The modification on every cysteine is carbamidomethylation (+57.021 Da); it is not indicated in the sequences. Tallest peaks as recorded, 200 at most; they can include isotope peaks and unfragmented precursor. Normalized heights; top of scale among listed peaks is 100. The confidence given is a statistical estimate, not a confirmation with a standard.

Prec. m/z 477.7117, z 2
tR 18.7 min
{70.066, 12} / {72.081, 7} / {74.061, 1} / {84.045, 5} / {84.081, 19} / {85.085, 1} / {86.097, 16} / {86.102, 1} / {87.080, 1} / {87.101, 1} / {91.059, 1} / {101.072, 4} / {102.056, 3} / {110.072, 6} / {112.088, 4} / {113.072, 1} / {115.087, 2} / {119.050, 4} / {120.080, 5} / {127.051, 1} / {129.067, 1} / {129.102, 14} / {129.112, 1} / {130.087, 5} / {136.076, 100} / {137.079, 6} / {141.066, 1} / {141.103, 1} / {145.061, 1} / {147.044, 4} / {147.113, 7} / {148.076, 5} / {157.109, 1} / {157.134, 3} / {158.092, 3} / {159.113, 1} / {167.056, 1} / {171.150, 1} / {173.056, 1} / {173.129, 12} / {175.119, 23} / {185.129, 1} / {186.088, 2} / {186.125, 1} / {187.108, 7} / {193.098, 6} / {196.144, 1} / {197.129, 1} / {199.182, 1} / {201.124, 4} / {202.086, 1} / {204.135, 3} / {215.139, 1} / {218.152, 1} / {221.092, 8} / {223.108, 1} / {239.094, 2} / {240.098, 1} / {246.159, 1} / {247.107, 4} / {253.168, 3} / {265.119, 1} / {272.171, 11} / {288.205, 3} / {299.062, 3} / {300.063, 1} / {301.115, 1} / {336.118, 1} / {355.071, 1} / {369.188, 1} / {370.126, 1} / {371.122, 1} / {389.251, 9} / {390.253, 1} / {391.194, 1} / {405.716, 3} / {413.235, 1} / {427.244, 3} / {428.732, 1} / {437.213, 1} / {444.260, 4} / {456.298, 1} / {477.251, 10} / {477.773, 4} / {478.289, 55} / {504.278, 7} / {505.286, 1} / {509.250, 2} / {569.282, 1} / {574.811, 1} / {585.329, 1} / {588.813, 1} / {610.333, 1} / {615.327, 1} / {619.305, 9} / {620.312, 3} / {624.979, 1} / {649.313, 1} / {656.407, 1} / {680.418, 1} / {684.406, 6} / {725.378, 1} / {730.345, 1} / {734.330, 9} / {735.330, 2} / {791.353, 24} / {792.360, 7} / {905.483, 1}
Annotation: y1 +R (175.119); y2 +I (288.205); y3 +T (389.251); y4 +D (504.278); y5 +D (619.305); y6 +D (734.330); y7 +G (791.353); b2 +YG (221.092); b3 +D (336.118); y1-H2O (157.109); y1-NH3 (158.092); a2 (193.098); GD-CO internal (145.061); GD internal (173.056); TI-H2O internal (197.129); TI internal (215.139); imm. T (74.061); imm. L/I (86.097); imm. R-NH3 (112.088); imm. R (129.112); imm. Y (136.076); imm. L/I isotope (87.101); imm. Y isotope (137.079); y3 isotope (390.253); y4 isotope (505.286); y5 isotope (620.312); y6 isotope (735.330); y7 isotope (792.360)
Possible identities: {"YGDDDTIR": 0.99}
Elemental formula: C39H59N11O17 | Intensity explained: 46% | Cleavages seen: 7 of 7 | Protein: CoA-binding enzyme (FRAAL5058, Q0RFP3) | Position in protein: 7-14 | Organism: Frankia alni | Measured neutral mass: 953.409 Da | Order not shown by the fragments: none

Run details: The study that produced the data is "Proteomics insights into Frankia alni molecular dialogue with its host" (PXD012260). Organism(s): Frankia alni ACN14a. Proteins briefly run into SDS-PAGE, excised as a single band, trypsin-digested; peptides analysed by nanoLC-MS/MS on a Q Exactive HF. Experimental condition: strain: ACN14a. Peptides were generated by digestion with trypsin.